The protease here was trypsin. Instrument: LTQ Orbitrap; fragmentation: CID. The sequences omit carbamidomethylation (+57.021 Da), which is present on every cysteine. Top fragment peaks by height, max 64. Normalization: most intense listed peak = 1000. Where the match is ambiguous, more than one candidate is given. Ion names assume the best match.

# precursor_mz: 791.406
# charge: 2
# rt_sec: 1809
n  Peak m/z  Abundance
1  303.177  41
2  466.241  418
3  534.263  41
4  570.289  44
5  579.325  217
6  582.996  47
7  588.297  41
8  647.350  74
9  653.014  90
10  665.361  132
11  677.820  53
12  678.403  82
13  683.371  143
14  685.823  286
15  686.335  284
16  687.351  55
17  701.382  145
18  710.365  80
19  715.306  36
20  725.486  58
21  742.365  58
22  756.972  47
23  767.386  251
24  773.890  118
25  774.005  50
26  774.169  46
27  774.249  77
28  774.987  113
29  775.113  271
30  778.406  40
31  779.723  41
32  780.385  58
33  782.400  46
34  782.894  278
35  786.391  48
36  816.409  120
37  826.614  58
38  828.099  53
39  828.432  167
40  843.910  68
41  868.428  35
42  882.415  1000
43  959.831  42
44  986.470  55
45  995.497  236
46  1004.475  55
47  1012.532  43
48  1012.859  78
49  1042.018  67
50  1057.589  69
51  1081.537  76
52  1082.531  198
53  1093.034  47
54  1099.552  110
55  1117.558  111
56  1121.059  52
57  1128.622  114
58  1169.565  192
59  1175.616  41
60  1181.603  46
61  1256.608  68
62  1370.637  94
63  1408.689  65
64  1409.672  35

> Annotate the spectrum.
* 303.177 = y2
* 466.241 = y3
* 570.289 = b7-H2O
* 579.325 = y4
* 588.297 = b7
* 683.371 = b8-H2O
* 701.382 = b8
* 710.365 = y5
* 767.386 = y6
* 782.400 = precursor-H2O(2+)
* 782.894 = precursor-NH3(2+)
* 1081.537 = y9
* 1099.552 = b12-NH3

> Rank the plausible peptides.
VLGGSSSINGMIYQR
Match probability: 99%

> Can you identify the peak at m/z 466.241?
The peak at m/z 466.241 is y3: the last 3 residues (YQR), charge 1+.

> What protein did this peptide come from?
Oxygen-dependent choline dehydrogenase (betA, P60336), residues 89 to 103.

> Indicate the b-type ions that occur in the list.
b7 and b8.